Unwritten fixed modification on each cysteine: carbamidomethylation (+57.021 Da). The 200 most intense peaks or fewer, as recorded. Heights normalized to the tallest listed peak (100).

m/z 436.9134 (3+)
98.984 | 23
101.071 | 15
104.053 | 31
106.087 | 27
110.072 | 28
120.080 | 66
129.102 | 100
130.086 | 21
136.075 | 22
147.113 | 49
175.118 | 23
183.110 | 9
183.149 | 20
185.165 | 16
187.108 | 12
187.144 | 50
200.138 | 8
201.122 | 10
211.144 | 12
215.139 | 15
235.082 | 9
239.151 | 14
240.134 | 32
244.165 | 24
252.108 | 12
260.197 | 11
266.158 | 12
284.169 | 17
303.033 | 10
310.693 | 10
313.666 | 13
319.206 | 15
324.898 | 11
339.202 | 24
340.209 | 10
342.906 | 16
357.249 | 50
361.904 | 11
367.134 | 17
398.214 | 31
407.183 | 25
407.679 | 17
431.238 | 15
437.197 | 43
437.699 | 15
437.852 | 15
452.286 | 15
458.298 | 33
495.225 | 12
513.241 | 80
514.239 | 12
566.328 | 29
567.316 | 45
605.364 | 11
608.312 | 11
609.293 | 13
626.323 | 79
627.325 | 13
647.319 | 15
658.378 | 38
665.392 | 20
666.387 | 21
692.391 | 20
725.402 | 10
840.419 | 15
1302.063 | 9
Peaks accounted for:
y1	147.113
y2	284.169
y3	398.214
y4	513.241
y5	626.323
y5++	313.666
y6	725.402
y7	840.419
y1-H2O	129.102
y1-NH3	130.086
y2-H2O	266.158
y4-H2O	495.225
y5-H2O	608.312
y5-NH3	609.293
b2-H2O	239.151
b2-NH3	240.134
b2-H2O++	120.080
b3-NH3	339.202
b4-NH3	452.286
b5-H2O	566.328
b5-NH3	567.316
b6-H2O	665.392
b6-NH3	666.387
a1	101.071
precursor-NH3+++	431.238
int(NH)	252.108
int(DNH)	367.134
immonium H	110.072
y5 iso1	627.325
ID: QKVLDVLDNHK
Probability: 99%
Elemental formula: C57H97N17O18
Error: -1.1 ppm
Bond coverage: 7 of 10
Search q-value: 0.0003
Protein match: General stress protein (BATR1942_20825, A0ABM5M4J8)
Residues: 8-18
Residues the ladder does not order: Q1-L4

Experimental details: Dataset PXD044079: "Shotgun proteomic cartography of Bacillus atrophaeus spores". The sample was prepared from Bacillus atrophaeus ATCC 9372. Experimental condition: strain: ATCC 9372; material: spores; extract: SDS-PAGE single band, trypsin digest. Protease for the digest: trypsin. Acquisition instrument: Q Exactive HF.